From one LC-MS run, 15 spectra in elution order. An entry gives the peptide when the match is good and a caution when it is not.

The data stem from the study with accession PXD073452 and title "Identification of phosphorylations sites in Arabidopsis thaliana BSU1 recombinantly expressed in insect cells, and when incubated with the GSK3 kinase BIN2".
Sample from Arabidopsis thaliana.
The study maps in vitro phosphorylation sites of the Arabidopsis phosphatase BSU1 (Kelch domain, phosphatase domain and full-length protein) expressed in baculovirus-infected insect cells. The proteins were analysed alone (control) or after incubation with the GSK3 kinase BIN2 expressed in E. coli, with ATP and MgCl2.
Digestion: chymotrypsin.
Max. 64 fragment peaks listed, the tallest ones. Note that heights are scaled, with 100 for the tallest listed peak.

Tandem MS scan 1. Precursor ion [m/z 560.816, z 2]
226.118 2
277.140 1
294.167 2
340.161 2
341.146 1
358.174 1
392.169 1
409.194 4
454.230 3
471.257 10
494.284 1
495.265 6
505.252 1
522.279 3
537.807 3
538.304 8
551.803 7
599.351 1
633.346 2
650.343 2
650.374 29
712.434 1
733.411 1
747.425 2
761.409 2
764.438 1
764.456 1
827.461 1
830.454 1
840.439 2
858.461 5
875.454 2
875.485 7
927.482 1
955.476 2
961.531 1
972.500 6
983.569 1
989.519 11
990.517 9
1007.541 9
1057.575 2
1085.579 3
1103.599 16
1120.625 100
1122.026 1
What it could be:
#1 HRDLKPQNL - 90%
#2 HRDIKPQNL - 5%
Mass alone cannot separate the I and L versions.
Formula: C48H81N17O14 | Calculated mass: 1119.6149 Da
Peak identities (first sequence):
* 1120.63 = precursor
* 650.37 = b5
* 989.52 = b8
* 471.26 = y4
* 990.52 = b8 M+1
* 875.49 = b7
* 972.50 = b8-NH3
* 495.27 = b8^2
* 858.46 = b7-NH3
* 409.19 = b3
* 454.23 = y4-NH3
* 522.28 = b4
* 747.43 = b6
* 340.16 = internal-PQN
* 633.35 = b5-NH3
* 294.17 = b2
* 599.35 = y5
* 983.57 = y8
* 494.28 = a4
* 392.17 = b3-NH3
* 277.14 = b2-NH3
* 712.43 = y6
* 505.25 = b4-NH3
* 961.53 = a8
* 827.46 = y7

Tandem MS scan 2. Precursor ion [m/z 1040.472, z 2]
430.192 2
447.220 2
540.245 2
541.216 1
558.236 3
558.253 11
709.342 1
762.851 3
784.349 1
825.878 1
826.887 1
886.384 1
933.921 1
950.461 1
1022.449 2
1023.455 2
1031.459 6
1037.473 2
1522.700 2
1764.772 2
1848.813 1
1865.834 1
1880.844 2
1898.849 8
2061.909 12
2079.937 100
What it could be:
#1 VDTNQPETSASGANRQNQY - 90%
Formula: C83H130N28O35 | Calculated mass: 2078.9253 Da
Peak identities:
* 2079.94 = precursor
* 558.25 = b5
* 1898.85 = b18
* 1031.46 = precursor-H2O^2
* 1880.84 = b18-H2O
* 1522.70 = y14
* 540.25 = b5-H2O
* 1764.77 = y16
* 1037.47 = y9
* 430.19 = b4
* 1848.81 = y17-NH3
* 1865.83 = y17
* 784.35 = b7
* 825.88 = y15^2
* 950.46 = y8
* 541.22 = b5-NH3

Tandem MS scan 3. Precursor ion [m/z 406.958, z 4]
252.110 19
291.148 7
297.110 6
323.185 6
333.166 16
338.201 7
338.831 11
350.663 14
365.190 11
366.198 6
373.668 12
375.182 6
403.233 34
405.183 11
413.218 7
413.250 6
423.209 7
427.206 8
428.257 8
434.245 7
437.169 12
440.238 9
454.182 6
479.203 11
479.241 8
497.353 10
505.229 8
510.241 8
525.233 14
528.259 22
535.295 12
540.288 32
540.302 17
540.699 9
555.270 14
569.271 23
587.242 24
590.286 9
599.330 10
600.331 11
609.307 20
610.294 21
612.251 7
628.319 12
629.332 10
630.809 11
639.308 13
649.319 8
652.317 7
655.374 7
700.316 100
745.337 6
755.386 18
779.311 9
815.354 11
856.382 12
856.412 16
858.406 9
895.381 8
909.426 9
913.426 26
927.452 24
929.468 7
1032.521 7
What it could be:
#1 AYIHNVAGVC[Carbamidomethyl]HRDL - 90%
Formula: C70H109N23O20S | Calculated mass: 1623.7940 Da
Peak identities:
* 700.32 = y5
* 403.23 = y3
* 540.29 = y4
* 927.45 = y8
* 528.26 = internal-YIHN
* 856.41 = y7
* 350.66 = y5^2
* 639.31 = y11^2
* 365.19 = internal-IHN
* 630.81 = y11-NH3^2
* 909.43 = y8-H2O
* 291.15 = b5-H2O^2

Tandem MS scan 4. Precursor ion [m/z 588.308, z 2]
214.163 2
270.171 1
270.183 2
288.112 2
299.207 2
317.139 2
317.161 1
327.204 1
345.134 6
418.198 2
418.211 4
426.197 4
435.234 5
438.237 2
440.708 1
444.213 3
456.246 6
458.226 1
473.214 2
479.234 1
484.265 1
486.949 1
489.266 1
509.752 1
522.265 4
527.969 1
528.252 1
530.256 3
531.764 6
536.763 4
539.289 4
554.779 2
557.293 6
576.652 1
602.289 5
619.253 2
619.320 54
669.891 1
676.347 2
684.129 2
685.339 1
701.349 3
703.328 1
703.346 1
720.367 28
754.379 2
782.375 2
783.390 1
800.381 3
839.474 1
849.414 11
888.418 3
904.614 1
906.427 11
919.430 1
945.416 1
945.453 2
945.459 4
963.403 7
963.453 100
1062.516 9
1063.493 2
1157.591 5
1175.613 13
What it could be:
#1 LVGGETPSPRY - 99%
Formula: C52H82N14O17 | Calculated mass: 1174.5982 Da
Peak identities:
* 963.45 = y9
* 619.32 = y5
* 720.37 = y6
* 1175.61 = precursor
* 849.41 = y7
* 906.43 = y8
* 1062.52 = y10
* 456.25 = b5
* 557.29 = b6
* 531.76 = y10^2
* 435.23 = y3
* 602.29 = y5-NH3
* 418.21 = y3-NH3
* 522.27 = y4
* 888.42 = y8-H2O
* 299.21 = a4
* 438.24 = b5-H2O
* 945.45 = y9-H2O
* 270.18 = b3
* 703.35 = y6-NH3
* 327.20 = b4

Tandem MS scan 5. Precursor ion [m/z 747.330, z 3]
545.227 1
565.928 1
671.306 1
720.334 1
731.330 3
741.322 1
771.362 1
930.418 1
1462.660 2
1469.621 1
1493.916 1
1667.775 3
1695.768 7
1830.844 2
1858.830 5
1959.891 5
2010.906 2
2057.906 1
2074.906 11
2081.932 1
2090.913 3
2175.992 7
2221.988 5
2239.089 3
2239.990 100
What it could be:
#1 GTPTREEIRC[Carbamidomethyl]M[Oxidation]NPHYTDF - 90%
Formula: C94H142N28O32S2 | Calculated mass: 2238.9786 Da
Peak identities:
* 2239.99 = precursor
* 2074.91 = b17
* 1695.77 = b14
* 1858.83 = b15
* 1959.89 = b16
* 1667.78 = a14
* 731.33 = b12^2
* 1830.84 = a15
* 2010.91 = b17-CH4SO
* 771.36 = b7
* 2057.91 = b17-NH3
* 2081.93 = y16
* 1469.62 = y11
* 741.32 = precursor-H2O^3
* 545.23 = y4

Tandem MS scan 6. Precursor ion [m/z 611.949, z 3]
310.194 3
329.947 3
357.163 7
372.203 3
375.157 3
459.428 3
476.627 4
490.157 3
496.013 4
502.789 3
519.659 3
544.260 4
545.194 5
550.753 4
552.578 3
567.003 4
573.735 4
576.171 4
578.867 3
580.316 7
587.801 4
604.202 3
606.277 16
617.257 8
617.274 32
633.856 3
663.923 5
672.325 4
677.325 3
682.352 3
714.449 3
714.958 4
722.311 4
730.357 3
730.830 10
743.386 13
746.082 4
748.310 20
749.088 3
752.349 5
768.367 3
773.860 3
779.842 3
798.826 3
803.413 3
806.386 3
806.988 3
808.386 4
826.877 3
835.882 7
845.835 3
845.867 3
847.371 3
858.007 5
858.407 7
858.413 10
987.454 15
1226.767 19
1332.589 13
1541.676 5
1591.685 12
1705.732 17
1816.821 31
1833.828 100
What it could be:
#1 KNMQDMVEDYRNKY - 99%
Formula: C77H120N22O26S2 | Calculated mass: 1832.8186 Da | Protein match: Keratin, type II cytoskeletal 1 (KRT1, P04264) | Location: 257-270
Peak identities:
* 1833.83 = precursor
* 617.27 = b5
* 748.31 = b6
* 1705.73 = y13
* 606.28 = precursor-NH3^3
* 987.45 = y7
* 743.39 = y5
* 1332.59 = y10
* 1591.69 = y12
* 858.41 = y6
* 730.83 = y11^2
* 580.32 = y4
* 357.16 = b3-NH3
* 722.31 = y11-NH3^2
* 826.88 = b13^2
* 372.20 = y5^2
* 847.37 = b7

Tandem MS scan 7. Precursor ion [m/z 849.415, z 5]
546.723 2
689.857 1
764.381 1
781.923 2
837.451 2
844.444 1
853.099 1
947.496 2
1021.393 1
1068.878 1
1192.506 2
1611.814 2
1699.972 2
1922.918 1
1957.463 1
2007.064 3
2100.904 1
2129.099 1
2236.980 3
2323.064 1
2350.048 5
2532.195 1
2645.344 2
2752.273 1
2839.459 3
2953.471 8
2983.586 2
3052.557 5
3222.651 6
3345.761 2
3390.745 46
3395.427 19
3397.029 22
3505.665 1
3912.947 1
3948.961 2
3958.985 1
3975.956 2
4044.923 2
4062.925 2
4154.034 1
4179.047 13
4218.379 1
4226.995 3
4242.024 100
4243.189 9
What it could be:
#1 M[Oxidation]ADDKEM[Oxidation]PAAVVDGHDQVTGHIISTTIGGKNGEPKQTISY - 60%
Peak identities:
* 3390.75 = y33
* 2953.47 = y28
* 3222.65 = y31
* 3052.56 = y29
* 2350.05 = b22
* 2236.98 = b21
* 2007.06 = y19
* 1611.81 = y31^2
* 546.72 = b10^2
* 947.50 = y18^2
* 4044.92 = b39-NH3
* 689.86 = y13^2
* 2752.27 = b26
* 1021.39 = b9
* 1922.92 = b37-NH3^2
* 2532.20 = b24-H2O

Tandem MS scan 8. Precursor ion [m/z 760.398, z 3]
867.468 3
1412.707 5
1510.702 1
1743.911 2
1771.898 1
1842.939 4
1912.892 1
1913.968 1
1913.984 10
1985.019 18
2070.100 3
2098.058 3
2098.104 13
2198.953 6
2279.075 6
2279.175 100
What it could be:
#1 TRLNPIGDVPSPRAC[Carbamidomethyl]HAAALY - 90%
Formula: C99H159N31O29S | Calculated mass: 2278.1641 Da
Peak identities:
* 2279.18 = precursor
* 1985.02 = b19
* 2098.10 = b20
* 1913.98 = b18
* 1412.71 = y13
* 1842.94 = b17
* 2070.10 = a20
* 867.47 = b8
* 1743.91 = a16
* 1771.90 = b16
* 1510.70 = y14-NH3

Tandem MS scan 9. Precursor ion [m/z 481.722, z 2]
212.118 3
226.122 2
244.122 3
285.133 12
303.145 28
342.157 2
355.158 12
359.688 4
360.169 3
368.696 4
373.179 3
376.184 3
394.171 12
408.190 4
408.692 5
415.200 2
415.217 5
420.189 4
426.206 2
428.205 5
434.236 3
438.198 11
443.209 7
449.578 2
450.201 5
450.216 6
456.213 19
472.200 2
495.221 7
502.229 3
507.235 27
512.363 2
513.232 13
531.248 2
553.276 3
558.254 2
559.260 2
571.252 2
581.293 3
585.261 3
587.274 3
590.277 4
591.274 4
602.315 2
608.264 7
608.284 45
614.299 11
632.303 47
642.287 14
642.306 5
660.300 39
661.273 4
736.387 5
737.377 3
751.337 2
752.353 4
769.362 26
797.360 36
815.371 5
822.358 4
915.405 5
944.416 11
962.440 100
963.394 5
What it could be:
#1 [Gln->pyro-Glu]-QDKTGFHF - 99%
Formula: C45H59N11O13 | Calculated mass: 961.4294 Da | Protein match: Chymotrypsinogen A (P00766) | Location: 34-41
Peak identities:
* 962.44 = precursor
* 632.30 = a6
* 608.28 = y5
* 660.30 = b6
* 797.36 = b7
* 303.15 = y2
* 507.24 = y4
* 769.36 = a7
* 456.21 = b4
* 642.29 = b6-H2O
* 513.23 = b5
* 355.16 = b3
* 285.13 = y2-H2O
* 438.20 = b4-H2O
* 495.22 = b5-H2O
* 450.22 = y3
* 736.39 = y6
* 359.69 = y6-H2O^2
* 590.28 = y5-H2O
* 368.70 = y6^2
* 426.21 = y7^2
* 342.16 = internal-GFH

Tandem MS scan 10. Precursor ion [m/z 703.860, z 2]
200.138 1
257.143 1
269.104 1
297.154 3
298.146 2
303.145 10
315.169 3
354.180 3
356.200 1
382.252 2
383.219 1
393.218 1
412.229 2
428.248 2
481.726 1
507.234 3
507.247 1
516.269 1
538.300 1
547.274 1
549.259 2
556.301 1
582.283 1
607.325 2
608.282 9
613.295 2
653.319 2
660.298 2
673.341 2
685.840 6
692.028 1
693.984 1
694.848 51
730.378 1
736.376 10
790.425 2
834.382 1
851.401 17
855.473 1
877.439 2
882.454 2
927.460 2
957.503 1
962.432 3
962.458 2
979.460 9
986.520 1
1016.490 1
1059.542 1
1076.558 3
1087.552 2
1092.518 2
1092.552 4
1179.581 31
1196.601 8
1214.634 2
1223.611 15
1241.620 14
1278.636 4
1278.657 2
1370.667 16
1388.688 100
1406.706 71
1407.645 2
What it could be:
#1 QVSLQDKTGFHF - 99%
Formula: C64H95N17O19 | Calculated mass: 1405.6990 Da | Protein match: Chymotrypsinogen A (P00766) | Location: 30-41
Peak identities:
* 1406.71 = precursor
* 694.85 = precursor-H2O^2
* 1179.58 = y10
* 851.40 = y7
* 1223.61 = b11-H2O
* 1241.62 = b11
* 736.38 = y6
* 303.15 = y2
* 608.28 = y5
* 979.46 = y8
* 1092.55 = y9
* 962.43 = y8-NH3
* 507.23 = y4
* 315.17 = b3
* 297.15 = b3-H2O
* 882.45 = b8-H2O
* 1087.55 = b10-NH3
* 428.25 = b4
* 1278.66 = y11
* 653.32 = b6-H2O
* 556.30 = b5
* 481.73 = y8-NH3^2
* 834.38 = y7-NH3
* 538.30 = b5-H2O
* 200.14 = a2
* 957.50 = b9

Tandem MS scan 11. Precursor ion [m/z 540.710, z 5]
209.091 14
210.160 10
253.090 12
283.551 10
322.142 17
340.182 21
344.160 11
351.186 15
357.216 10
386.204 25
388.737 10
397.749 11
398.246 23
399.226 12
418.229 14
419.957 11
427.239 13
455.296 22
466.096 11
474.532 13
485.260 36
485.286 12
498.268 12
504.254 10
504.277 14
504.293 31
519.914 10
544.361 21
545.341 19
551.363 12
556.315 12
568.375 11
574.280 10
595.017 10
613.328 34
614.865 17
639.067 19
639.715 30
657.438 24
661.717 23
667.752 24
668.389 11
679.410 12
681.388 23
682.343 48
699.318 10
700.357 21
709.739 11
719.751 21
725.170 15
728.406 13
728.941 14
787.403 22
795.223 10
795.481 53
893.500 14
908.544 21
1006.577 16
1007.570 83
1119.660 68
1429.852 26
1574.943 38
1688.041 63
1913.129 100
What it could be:
#1 KQEVAGSSPELVNKLIPDHIKRQL - 90%
Formula: C119H203N35O36 | Calculated mass: 2698.5130 Da
Peak identities:
* 1913.13 = y16
* 1119.66 = y9
* 682.34 = b7-H2O
* 613.33 = b6
* 386.20 = b3
* 657.44 = y5
* 681.39 = internal-PELVNK
* 787.40 = b8
* 455.30 = internal-LVNK
* 700.36 = b7
* 908.54 = y15^2
* 544.36 = y4
* 1006.58 = y8
* 728.94 = y12-H2O^2
* 556.32 = b5
* 397.75 = y6^2

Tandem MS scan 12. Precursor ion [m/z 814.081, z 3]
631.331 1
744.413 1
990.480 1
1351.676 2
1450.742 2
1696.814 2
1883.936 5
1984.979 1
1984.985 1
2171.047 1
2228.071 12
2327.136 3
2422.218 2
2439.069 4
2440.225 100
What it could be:
#1 LVGGETPSPRYGHVMDIAAQRW - 90%
Formula: C108H166N32O31S | Calculated mass: 2439.2117 Da
Peak identities:
* 2440.23 = precursor
* 2228.07 = y20
* 1883.94 = y16
* 2327.14 = y21
* 1450.74 = b14
* 1696.81 = b16
* 1351.68 = b13
* 1984.98 = y17
* 744.41 = y6
* 2171.05 = y19
* 631.33 = y5
* 990.48 = y8

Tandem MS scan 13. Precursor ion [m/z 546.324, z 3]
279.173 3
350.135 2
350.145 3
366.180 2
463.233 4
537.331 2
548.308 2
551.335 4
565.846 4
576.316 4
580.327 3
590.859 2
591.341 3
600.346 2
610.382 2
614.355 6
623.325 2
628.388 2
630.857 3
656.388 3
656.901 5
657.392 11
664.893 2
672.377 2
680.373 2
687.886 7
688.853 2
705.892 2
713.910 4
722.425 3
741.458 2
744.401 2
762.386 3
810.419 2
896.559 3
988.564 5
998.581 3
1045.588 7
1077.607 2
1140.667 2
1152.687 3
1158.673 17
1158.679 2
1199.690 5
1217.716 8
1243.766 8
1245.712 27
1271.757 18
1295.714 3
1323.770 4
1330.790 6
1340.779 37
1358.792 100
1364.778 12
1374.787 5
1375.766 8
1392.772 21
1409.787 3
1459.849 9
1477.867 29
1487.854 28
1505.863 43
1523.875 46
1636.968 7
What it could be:
#1 IPDHIKRQLGLSFL - 99%
Formula: C76H125N21O19 | Calculated mass: 1635.9461 Da
Peak identities:
* 1358.79 = b12
* 1523.88 = y13
* 1505.86 = b13
* 1340.78 = b12-H2O
* 1477.87 = a13
* 1487.85 = b13-H2O
* 1271.76 = b11
* 1158.67 = b10
* 1243.77 = a11
* 1330.79 = a12
* 988.56 = b8
* 463.23 = b4
* 576.32 = b5
* 713.91 = y12^2
* 551.34 = b9^2
* 279.17 = y2
* 656.39 = y11^2
* 1409.79 = y12-NH3
* 350.15 = internal-PDH
* 1140.67 = b10-H2O
* 366.18 = internal-DHI

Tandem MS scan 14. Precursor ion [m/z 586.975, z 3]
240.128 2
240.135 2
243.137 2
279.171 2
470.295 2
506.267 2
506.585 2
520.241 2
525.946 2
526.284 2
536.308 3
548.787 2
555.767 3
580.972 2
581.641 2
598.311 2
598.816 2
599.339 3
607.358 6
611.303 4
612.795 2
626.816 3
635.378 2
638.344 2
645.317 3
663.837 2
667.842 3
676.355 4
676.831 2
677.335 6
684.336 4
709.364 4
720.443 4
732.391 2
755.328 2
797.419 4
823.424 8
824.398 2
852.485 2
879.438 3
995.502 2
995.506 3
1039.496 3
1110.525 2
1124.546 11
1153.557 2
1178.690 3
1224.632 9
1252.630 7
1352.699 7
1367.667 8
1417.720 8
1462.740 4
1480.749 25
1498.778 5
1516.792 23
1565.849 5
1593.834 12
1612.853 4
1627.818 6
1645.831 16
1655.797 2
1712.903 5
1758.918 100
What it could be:
#1 LEVKHLC[Carbamidomethyl]DEVEKIF - 99%
Formula: C79H127N19O24S | Calculated mass: 1757.9022 Da
Peak identities:
* 1758.92 = precursor
* 1480.75 = b12
* 1516.79 = y12
* 1645.83 = y13
* 1593.83 = b13
* 1124.55 = b9
* 1417.72 = y11
* 823.42 = y13^2
* 1627.82 = y13-H2O
* 607.36 = b5
* 1565.85 = a13
* 1498.78 = y12-H2O
* 1462.74 = b12-H2O
* 797.42 = b13^2
* 709.36 = y11^2
* 720.44 = b6
* 536.31 = y4
* 879.44 = y7
* 645.32 = y10^2
* 279.17 = y2
* 470.30 = b4
* 635.38 = y5
* 580.97 = precursor-H2O^3
* 676.83 = b11^2
* 995.50 = b8
* 243.14 = b2
* 506.27 = y12^3
* 520.24 = y8^2

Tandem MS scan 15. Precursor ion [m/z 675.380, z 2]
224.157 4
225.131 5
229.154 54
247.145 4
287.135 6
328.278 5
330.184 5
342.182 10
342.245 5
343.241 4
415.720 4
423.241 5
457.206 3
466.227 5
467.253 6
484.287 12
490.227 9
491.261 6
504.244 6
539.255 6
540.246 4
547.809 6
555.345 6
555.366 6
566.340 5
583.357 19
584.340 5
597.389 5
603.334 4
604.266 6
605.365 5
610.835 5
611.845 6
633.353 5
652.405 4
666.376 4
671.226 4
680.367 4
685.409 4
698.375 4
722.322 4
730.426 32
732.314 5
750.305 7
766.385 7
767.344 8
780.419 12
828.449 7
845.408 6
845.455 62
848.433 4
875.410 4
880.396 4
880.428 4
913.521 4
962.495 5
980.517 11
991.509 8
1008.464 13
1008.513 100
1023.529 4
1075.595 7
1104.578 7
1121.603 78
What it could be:
#1 KINQVFDYLPL - 99%
Formula: C65H100N14O17 | Calculated mass: 1348.7391 Da
Peak identities:
* 1008.51 = b8
* 1121.60 = b9
* 845.46 = b7
* 229.15 = y2
* 730.43 = b6
* 583.36 = b5
* 484.29 = b4
* 980.52 = a8
* 490.23 = internal-QVFD
* 1104.58 = b9-NH3
* 555.37 = a5
* 342.25 = y3
* 566.34 = b5-NH3
* 247.15 = internal-VF
* 666.38 = precursor-H2O^2